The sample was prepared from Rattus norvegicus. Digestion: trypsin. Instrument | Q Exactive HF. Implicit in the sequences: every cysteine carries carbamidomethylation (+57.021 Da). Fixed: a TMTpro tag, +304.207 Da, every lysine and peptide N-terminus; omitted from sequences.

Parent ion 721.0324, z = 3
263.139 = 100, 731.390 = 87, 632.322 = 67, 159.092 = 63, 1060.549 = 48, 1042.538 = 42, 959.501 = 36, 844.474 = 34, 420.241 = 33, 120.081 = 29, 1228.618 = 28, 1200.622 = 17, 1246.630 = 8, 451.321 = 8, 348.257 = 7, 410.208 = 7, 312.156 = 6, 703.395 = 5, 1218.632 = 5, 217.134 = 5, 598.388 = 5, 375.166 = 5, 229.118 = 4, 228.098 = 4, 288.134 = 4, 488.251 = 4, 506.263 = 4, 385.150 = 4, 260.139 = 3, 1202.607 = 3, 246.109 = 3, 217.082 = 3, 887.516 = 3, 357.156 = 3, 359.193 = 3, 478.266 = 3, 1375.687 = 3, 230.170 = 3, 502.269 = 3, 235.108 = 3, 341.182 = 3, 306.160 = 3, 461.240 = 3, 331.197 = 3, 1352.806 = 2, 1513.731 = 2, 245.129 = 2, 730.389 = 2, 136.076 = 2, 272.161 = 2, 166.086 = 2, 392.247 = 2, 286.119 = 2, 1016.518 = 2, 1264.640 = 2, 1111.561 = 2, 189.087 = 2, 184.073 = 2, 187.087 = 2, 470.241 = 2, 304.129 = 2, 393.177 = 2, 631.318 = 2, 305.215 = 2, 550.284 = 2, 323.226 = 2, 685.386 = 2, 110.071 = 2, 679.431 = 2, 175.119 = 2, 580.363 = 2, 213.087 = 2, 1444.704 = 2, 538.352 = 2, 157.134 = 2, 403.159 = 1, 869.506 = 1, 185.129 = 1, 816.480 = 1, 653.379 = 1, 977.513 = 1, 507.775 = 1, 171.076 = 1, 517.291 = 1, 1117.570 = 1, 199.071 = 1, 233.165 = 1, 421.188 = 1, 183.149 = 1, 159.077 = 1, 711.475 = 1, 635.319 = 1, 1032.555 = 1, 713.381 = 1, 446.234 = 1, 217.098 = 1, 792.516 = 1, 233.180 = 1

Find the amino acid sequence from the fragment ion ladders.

The precursor appears at m/z 721.0324 with charge 3+; its neutral mass is 2160.075 Da.

y ladder from the C-terminus, baseline water + proton = 19.018:
y1 166.086: +147.068 = F
y2 263.139: +97.053 = P
y3 410.208: +147.069 = F
Between the last y ion and the whole peptide (MH+): 1750.87 = a gap (residues unknown)

b ions in order from the N-terminus, measured from a proton (1.007):
b1 420.241: +419.234 = D with the terminal +304.21
b2 517.291: +97.050 = P
b3 632.322: +115.031 = D
b4 731.390: +99.068 = V
b5 844.474: +113.084 = L/I
b6 959.501: +115.027 = D
b7 1060.549: +101.048 = T
b8 1246.630: +186.081 = W

Given the precursor mass, the b ion at 1246.630 and the y ion at 410.208 break bonds that are 505.25 apart: a gap (residues unknown)

Combined: DPDVLDTW{505.25}FPF. These steps give only the mass of each gap. L is written for L/I.

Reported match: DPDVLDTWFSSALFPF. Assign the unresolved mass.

Gap 505.25 -> FSSAL (505.254)
The peptide's calculated mass is 2160.074 Da.

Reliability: 99%
Labelled peaks: y(2) = 263.139, b(4) = 731.390, b(3) = 632.322, immonium W = 159.092, b(7) = 1060.549, b(7)-H2O = 1042.538, b(6) = 959.501, b(5) = 844.474, b(1) = 420.241, immonium F = 120.081, b(8)-H2O = 1228.618, b(8) = 1246.630, y(3) = 410.208, int PDV = 312.156, a(4) = 703.395, a(8) = 1218.632, int LD = 229.118, int SSA-H2O = 228.098, int TW = 288.134, int DTW-H2O = 385.150, int TW-CO = 260.139, int SSA = 246.109, int DT = 217.082, int SSAL = 359.193, b(9)-H2O = 1375.687, int FS = 235.108, y(2)-H2O = 245.129, int SAL = 272.161, y(1) = 166.086, a(1) = 392.247, int DT-CO = 189.087, int FSSA = 393.177, tag ion = 305.215, int PD = 213.087, int AL-CO = 157.134, int DTW = 403.159, int AL = 185.129, a(5) = 816.480, b(2) = 517.291, int DT-H2O = 199.071, int WFS = 421.188, int SA = 159.077, a(7) = 1032.555, b(4)-H2O = 713.381, int FS-H2O = 217.098